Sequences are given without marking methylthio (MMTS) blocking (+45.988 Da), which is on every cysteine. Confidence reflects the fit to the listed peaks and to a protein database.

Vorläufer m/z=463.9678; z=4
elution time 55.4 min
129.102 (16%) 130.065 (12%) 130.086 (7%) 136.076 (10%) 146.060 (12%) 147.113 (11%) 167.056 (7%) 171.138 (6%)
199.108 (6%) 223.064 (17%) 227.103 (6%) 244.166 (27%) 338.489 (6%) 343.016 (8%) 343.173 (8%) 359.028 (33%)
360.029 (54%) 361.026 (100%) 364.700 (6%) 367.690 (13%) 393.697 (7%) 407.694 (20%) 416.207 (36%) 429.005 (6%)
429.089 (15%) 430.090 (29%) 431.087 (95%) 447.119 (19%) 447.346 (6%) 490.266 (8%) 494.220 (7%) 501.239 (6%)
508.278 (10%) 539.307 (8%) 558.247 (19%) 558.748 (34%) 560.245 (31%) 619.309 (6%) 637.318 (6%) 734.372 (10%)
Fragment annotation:
- 147.113: y1 +K
- 244.166: y2 +P
- 508.278: y4 +YT
- 637.318: y5 +E
- 734.372: y6 +P
- 367.690: y6²⁺
- 343.173: b5²⁺
- 407.694: b6²⁺ +E
- 560.245: b8²⁺ +W[Trp->Kynurenin]D
- 129.102: y1-H2O
- 130.086: y1-NH3
- 490.266: y4-H2O
- 619.309: y5-H2O
- 494.220: b7-NH3²⁺
- 136.076: Y immonium
Suggested sequence: RNREEEW[Trp->Kynurenin]DPEYTPK
Posterior probability: 90%
Next best: -
PTMs: oxidation to kynurenine on W7 | Formula: C79H117N23O29 | Calculated monoisotopic mass: 1851.8388 Da | Error: +1.8 ppm | Cleavages seen: 7 of 13 | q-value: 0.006 | Protein match: Thyroid hormone receptor-associated protein 3 (THRAP3, Q9Y2W1) | Residues: 863-876 | Species: Homo sapiens | Precursor neutral mass: 1851.842 Da

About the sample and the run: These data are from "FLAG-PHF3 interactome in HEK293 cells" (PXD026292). The sample was prepared from Homo sapiens. Experimental condition: strain: HEK293T; material: cells (anti-FLAG immunoprecipitate); time: 48 h after transfection. Digestion: trypsin. Instrument and fragmentation method: Q Exactive, HCD.